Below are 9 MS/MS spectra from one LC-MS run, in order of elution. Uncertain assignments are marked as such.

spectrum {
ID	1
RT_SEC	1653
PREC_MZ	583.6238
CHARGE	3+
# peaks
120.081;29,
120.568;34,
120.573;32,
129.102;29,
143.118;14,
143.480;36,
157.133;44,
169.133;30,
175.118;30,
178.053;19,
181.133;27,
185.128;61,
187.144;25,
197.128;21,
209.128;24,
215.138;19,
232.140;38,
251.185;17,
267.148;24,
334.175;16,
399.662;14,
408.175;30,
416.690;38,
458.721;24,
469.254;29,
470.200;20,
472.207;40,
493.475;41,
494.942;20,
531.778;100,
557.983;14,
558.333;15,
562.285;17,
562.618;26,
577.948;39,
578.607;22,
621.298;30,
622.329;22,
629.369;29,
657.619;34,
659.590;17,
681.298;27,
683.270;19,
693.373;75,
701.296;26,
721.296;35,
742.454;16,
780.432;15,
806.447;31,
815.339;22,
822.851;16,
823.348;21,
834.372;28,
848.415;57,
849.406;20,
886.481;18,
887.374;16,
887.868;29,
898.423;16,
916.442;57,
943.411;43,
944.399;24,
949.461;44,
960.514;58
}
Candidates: no reliable match

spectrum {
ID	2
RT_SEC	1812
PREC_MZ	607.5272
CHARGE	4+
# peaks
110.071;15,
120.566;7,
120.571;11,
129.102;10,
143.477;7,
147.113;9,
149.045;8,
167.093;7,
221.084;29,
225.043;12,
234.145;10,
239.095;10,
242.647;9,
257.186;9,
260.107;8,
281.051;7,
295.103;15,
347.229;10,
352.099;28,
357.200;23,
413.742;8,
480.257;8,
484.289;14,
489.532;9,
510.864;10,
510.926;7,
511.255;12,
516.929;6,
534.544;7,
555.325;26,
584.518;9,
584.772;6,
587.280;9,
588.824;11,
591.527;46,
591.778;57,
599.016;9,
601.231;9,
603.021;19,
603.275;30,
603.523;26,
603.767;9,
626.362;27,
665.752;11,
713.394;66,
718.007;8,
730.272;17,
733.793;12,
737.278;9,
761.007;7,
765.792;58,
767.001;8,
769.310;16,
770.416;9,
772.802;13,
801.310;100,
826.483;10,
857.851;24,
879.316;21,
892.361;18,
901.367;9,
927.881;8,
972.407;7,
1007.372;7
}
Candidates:
1) M(ox)EESRDDQH(cam)EEAALSAAHLSK (70%)
Fragment assignments: y1 +K = 147.11 | y2 +S = 234.15 | y3 +L = 347.23 | y4 +H = 484.29 | y4^2+ = 242.65 | y5 +A = 555.33 | y6 +A = 626.36 | y7 +S = 713.39 | y7^2+ = 357.20 | y8 +L = 826.48 | y8^2+ = 413.74 | y14^3+ = 516.93 | b7 = 879.32 | b8 +Q = 1007.37 | b9^2+ +H(cam) = 601.23 | b10^2+ +E = 665.75 | b11^2+ +E = 730.27 | b12^2+ +A = 765.79 | b12^3+ = 510.86 | b13^2+ +A = 801.31 | b13^3+ = 534.54 | b14^2+ +L = 857.85 | b15^2+ +S = 901.37 | b17^2+ +AA = 972.41 | y1-H2O = 129.10 | b15-H2O^2+ = 892.36 | b16-H2O^2+ = 927.88 | precursor-CH4SO^4+ = 591.53 | precursor-H2O^4+ = 603.02 | precursor-NH3^4+ = 603.28 | Imm-H = 110.07 | precursor-CH4SO^4+ isotope = 591.78 | precursor-NH3^4+ isotope = 603.52

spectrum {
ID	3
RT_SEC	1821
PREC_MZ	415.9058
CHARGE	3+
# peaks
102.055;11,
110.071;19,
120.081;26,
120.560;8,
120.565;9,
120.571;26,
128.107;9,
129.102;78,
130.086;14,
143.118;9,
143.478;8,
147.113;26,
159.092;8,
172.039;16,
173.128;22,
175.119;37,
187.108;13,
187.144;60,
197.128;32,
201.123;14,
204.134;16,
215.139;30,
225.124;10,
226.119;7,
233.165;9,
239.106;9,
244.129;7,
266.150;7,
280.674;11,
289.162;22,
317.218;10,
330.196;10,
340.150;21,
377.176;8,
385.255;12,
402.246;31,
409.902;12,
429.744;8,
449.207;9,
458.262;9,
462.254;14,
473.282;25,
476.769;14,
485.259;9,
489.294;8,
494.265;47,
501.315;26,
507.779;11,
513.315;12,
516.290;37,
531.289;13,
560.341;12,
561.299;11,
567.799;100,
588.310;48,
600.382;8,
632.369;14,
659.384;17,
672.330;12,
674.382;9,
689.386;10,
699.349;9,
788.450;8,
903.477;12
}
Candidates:
1) TLKDVEDK(cam)IK (40%)
2) TLKDVED(cam)KIK (15%)
3) TLKDVEDKIK(cam) (10%)
Localization is not certain.
Fragment assignments for the first candidate: y1 +K = 147.11 | y4 +DK(cam)I = 560.34 | y4^2+ = 280.67 | y5 +E = 689.39 | y6 +V = 788.45 | y7 +D = 903.48 | y8^2+ +K = 516.29 | b2 +TL = 215.14 | b4 +KD = 458.26 | y1-H2O = 129.10 | y1-NH3 = 130.09 | y8-NH3^2+ = 507.78 | b2-H2O = 197.13 | a2 = 187.14 | precursor-H2O^3+ = 409.90 | Imm-E = 102.06

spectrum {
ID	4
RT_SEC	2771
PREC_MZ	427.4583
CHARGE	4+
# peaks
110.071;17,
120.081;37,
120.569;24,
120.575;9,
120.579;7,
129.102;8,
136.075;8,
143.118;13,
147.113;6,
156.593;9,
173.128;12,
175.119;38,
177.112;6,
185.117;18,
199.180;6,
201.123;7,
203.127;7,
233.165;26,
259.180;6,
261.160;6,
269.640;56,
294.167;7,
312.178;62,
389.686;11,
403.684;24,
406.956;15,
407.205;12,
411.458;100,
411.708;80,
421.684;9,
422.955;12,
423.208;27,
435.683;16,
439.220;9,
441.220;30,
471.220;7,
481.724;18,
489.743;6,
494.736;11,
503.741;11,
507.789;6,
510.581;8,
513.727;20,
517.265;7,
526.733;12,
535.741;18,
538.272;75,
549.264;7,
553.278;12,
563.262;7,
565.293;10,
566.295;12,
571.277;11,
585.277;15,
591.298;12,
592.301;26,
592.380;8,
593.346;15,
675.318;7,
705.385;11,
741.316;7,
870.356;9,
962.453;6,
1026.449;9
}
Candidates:
1) LSM(ox)IIEEVTVPEHR plus a calcium ion in place of two protons (+37.947 Da), site not determined (90%)
Fragment assignments: y1 +R = 175.12 | y2 +H = 312.18 | y2^2+ = 156.59 | y3 +E = 441.22 | y4 +P = 538.27 | y4^2+ = 269.64 | b2 +LS = 201.12 | b6 = 741.32 | b7 +E = 870.36 | y2-H2O = 294.17 | y3-H2O = 423.21 | a2 = 173.13 | precursor-CH4SO^4+ = 411.46 | precursor-H2O^4+ = 422.96 | Imm-H = 110.07 | precursor-CH4SO^4+ isotope = 411.71

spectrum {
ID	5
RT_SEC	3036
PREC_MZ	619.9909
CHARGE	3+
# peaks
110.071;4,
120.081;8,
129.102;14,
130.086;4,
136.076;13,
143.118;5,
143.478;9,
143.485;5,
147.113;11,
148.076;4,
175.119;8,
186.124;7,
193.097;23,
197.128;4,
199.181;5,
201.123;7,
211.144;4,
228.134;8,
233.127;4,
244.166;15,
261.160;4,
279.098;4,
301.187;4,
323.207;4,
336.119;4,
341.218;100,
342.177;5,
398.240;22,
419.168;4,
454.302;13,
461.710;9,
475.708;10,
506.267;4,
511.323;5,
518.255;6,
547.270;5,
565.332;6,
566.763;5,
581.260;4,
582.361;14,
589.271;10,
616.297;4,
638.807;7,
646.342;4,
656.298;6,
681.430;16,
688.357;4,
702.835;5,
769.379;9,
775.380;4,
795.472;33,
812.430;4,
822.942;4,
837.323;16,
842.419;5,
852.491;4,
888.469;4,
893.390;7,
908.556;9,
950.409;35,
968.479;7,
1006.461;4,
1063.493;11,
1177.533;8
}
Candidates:
1) YDEK(cam)EDLLNVQIPPK (25%)
2) YDEKED(cam)LLNVQIPPK (10%)
3) YDEKE(cam)DLLNVQIPPK (10%)
4) YDE(cam)KEDLLNVQIPPK (10%)
Localization is not certain.
Fragment assignments for the first candidate: y1 +K = 147.11 | y2 +P = 244.17 | y3 +P = 341.22 | y4 +I = 454.30 | y5 +Q = 582.36 | y6 +V = 681.43 | y7 +N = 795.47 | y7^2+ = 398.24 | y8 +L = 908.56 | y9^2+ +L = 511.32 | b2 +YD = 279.10 | b6 = 837.32 | b6^2+ = 419.17 | b7 +L = 950.41 | b7^2+ = 475.71 | b8 +L = 1063.49 | b9 +N = 1177.53 | b9^2+ = 589.27 | b10^2+ +V = 638.81 | b11^2+ +Q = 702.84 | y1-H2O = 129.10 | y1-NH3 = 130.09 | y3-H2O = 323.21 | y5-NH3 = 565.33 | internal IP = 211.14 | internal LN = 228.13 | internal NVQ = 342.18 | Imm-Y = 136.08

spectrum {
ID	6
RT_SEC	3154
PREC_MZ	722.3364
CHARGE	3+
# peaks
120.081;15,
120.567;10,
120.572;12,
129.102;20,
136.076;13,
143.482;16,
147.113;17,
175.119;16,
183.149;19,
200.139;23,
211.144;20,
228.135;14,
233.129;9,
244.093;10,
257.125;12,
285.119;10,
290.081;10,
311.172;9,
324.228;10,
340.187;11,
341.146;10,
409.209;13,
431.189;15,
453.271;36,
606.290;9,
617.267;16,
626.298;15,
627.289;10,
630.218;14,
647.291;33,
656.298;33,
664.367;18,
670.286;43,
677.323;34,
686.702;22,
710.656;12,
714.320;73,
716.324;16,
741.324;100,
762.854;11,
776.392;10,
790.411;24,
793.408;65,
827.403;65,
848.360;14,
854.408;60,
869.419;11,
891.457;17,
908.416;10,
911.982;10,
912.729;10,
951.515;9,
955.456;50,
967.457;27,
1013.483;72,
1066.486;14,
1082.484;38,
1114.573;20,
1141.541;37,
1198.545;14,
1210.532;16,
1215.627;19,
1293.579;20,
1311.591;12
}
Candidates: unassigned

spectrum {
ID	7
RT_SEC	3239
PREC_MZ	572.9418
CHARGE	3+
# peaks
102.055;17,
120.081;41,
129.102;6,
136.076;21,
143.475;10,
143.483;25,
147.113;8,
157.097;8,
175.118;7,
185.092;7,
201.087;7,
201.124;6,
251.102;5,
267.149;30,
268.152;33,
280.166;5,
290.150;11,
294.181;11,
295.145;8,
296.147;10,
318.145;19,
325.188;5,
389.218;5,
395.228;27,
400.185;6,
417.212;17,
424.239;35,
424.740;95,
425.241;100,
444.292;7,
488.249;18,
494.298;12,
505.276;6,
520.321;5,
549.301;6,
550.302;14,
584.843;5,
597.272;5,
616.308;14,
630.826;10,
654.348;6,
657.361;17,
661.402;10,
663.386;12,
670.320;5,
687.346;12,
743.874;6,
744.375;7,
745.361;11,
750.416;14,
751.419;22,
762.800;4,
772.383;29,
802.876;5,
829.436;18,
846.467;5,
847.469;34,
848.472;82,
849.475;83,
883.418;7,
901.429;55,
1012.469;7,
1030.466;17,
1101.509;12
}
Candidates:
1) W(diox)VVAQAEEDYVTFK (90%)
Fragment assignments: y1 +K = 147.11 | y2 +F = 294.18 | y3 +T = 395.23 | y4 +V = 494.30 | y5 +Y = 657.36 | y6 +D = 772.38 | y7 +E = 901.43 | y8 +E = 1030.47 | y9 +A = 1101.51 | b2 +W(diox)V = 318.15 | b3 +V = 417.21 | b4 +A = 488.25 | b5 +Q = 616.31 | b6 +A = 687.35 | y1-H2O = 129.10 | y7-H2O = 883.42 | y8-H2O = 1012.47 | b6-NH3 = 670.32 | a2 = 290.15 | a3 = 389.22 | internal AQAE = 400.19 | Imm-E = 102.06 | Imm-F = 120.08 | Imm-Y = 136.08

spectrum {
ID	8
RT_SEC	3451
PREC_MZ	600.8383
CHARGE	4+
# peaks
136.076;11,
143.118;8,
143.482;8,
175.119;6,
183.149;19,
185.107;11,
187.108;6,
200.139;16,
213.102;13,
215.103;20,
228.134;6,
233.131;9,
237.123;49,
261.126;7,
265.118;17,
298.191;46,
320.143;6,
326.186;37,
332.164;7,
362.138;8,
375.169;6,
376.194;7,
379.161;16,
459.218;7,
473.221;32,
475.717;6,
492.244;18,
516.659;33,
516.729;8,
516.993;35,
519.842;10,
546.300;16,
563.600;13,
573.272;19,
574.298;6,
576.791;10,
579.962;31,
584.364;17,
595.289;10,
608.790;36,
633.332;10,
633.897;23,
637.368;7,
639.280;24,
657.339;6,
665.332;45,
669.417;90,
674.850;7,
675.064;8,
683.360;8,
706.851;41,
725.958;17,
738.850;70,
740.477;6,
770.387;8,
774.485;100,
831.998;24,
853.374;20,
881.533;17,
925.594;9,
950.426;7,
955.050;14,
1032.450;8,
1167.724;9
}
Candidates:
1) TYNIM(ox)VDPIAVEIK(cam)NRPILK (65%)
2) TYNIM(ox)VDPIAVEIKNRPILK(cam) (25%)
Localization is not certain.
Fragment assignments for the first candidate: y6 = 740.48 | y7 +K(cam) = 925.59 | y8^2+ +I = 519.84 | y9 +E = 1167.72 | y9^2+ = 584.36 | y10^2+ +V = 633.90 | y11^2+ +A = 669.42 | y12^2+ +I = 725.96 | y13^2+ +P = 774.49 | y13^3+ = 516.66 | y14^2+ +D = 832.00 | y15^2+ +V = 881.53 | y16^2+ +M(ox) = 955.05 | b2 +TY = 265.12 | b3 +N = 379.16 | b4 +I = 492.24 | b5 +M(ox) = 639.28 | b7 +VD = 853.37 | b8 +P = 950.43 | b3-NH3 = 362.14 | a2 = 237.12 | internal VD-CO = 187.11 | internal NI-CO = 200.14 | internal VD = 215.10 | internal NI = 228.13 | internal IM(ox)-CO = 233.13 | internal IM(ox) = 261.13 | internal NIM(ox) = 375.17 | Imm-Y = 136.08 | y13^3+ isotope = 516.99

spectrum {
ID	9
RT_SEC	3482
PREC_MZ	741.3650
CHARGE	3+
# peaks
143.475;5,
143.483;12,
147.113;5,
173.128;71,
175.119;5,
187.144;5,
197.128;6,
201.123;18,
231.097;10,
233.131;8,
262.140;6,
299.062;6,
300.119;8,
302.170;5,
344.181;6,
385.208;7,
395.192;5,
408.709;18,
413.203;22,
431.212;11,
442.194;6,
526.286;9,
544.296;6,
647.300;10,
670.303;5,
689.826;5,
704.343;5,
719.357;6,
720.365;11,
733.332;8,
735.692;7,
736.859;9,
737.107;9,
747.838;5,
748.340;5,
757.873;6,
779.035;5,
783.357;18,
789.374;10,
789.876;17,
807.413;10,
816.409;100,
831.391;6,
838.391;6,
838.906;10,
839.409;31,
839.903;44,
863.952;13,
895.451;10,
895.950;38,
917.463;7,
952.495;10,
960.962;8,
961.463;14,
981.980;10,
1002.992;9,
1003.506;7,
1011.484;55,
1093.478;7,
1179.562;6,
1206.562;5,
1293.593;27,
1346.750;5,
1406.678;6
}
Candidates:
1) SITEIIAEADNNIPSEQIDK with a sodium ion in place of a proton (+21.982 Da) (unlocalised) (90%)
Fragment assignments: y1 +K = 147.11 | y2 +D = 262.14 | y6 = 719.36 | y7 +P = 816.41 | y7^2+ = 408.71 | y13^2+ = 747.84 | y14^2+ +A = 783.36 | y15^2+ +I = 839.90 | y17^2+ +EI = 960.96 | y18^2+ +T = 1011.48 | b2 +SI = 201.12 | b3 +T = 302.17 | b4 +E = 431.21 | b5 +I = 544.30 | b12 = 1293.59 | b13 +I = 1406.68 | y15-NH3^2+ = 831.39 | b4-H2O = 413.20 | b5-H2O = 526.29 | a2 = 173.13 | precursor-NH3^3+ = 735.69 | internal TE = 231.10 | internal ITE = 344.18 | internal IAEA = 385.21 | internal PSEQ = 442.19 | internal PSEQID = 670.30 | y13^2+ isotope = 748.34 | y17^2+ isotope = 961.46

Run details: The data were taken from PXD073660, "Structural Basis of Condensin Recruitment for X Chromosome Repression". The sample was obtained from Caenorhabditis elegans. Conditions of this sample: treatment: BS3 cross-linking; dose: 0.5 mM BS3; extract: in-gel trypsin digest of cross-linked bands. The proteins had been digested by trypsin. Instrument of acquisition: Orbitrap Ascend.